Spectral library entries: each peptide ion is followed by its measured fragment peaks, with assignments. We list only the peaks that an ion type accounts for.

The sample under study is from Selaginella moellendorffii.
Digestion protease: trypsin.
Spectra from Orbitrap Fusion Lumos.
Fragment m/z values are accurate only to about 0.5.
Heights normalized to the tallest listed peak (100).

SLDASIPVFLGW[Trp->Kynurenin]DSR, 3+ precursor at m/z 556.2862
369.23 18 b4-H2O or y6++
377.22 8 y3
387.23 10 b4
443.05 26 y7++
465.77 43 b9++
513.36 9 b10-H2O++
522.34 56 b10++
531.90 7 y9-H2O++
541.03 53 y9++
567.37 18 y4
568.38 6 y4 M+1
569.41 18 b6-H2O
570.55 8 b6-H2O M+1
587.38 11 b6
597.43 8 y10++
624.37 100 y5
625.45 44 y5 M+1
676.78 16 y12++
684.54 8 b7
734.25 90 y13++
737.55 12 y6
738.57 7 y6 M+1
783.66 6 b8
884.61 7 y7
930.66 38 b9
931.69 18 b9 M+1
1080.64 30 y9
Assignment confidence: probable, 90%